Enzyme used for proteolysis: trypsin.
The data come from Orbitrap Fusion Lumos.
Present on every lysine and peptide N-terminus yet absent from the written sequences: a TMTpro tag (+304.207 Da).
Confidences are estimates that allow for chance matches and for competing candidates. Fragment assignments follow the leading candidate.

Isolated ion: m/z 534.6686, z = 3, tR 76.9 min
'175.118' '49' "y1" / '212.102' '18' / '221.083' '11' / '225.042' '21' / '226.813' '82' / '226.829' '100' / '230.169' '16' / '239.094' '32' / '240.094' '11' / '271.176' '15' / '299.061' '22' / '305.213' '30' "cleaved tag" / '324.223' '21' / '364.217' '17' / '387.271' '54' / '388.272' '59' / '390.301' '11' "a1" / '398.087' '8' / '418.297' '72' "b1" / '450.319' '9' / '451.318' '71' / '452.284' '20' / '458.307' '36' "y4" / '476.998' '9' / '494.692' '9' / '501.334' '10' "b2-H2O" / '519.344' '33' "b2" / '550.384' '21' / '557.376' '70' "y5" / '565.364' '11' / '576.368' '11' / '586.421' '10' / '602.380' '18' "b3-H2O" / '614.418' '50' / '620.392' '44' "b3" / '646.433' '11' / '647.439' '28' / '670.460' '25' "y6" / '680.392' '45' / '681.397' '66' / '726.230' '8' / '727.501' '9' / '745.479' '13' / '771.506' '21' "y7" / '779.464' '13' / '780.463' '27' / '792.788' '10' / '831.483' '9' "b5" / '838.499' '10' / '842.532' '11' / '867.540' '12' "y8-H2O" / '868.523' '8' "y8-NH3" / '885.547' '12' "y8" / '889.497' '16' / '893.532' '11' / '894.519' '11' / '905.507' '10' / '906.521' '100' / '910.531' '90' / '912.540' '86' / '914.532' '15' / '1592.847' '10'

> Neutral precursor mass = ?
The value is 1600.984 Da, the product of (m/z − 1.00728) and 3.

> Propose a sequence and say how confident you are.
LTTPNTIVLAVR
Est. probability: 99%

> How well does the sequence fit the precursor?
Computed m/z 534.6685, giving +0.2 ppm error.

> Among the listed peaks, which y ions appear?
y1, y4, y5, y6, y7 and y8.

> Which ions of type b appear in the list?
b1, b2, b3 and b5.